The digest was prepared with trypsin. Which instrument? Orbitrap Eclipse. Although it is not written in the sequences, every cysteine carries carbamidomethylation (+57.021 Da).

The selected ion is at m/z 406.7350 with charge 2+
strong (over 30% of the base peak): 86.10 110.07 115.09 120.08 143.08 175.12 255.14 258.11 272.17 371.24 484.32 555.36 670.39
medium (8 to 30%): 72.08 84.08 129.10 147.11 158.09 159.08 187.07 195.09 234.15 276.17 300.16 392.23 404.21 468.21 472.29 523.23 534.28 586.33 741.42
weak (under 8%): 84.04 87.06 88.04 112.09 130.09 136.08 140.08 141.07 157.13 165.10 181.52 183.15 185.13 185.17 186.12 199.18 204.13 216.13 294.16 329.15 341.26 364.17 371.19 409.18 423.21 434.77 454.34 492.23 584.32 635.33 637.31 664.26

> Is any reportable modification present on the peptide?
Nope.

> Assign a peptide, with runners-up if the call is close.
AADALVPR - 99%

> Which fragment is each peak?
| m/z | ion |
|---|---|
| 175.12 | y1 |
| 272.17 | y2 |
| 371.24 | y3 |
| 484.32 | y4 |
| 555.36 | y5 |
| 670.39 | y6 |
| 741.42 | y7 |
| 143.08 | b2 |
| 258.11 | b3 |
| 329.15 | b4 |
| 158.09 | y1-NH3 |
| 255.14 | y2-NH3 |
| 115.09 | a2 |
| 157.13 | int AL-CO |
| 159.08 | int AD-CO |
| 185.13 | int AL |
| 187.07 | int AD |
| 300.16 | int DAL |
| 371.19 | int ADAL |
| 72.08 | Imm-V |
| 86.10 | Imm-L/I |
| 88.04 | Imm-D |
| 112.09 | Imm-R-NH3 |

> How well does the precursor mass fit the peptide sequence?
Calculation gives m/z 406.7349, hence an error of +0.3 ppm.

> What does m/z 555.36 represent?
You are looking at y5 at m/z 555.36, which corresponds to the last 5 residues (ALVPR), charge 1+.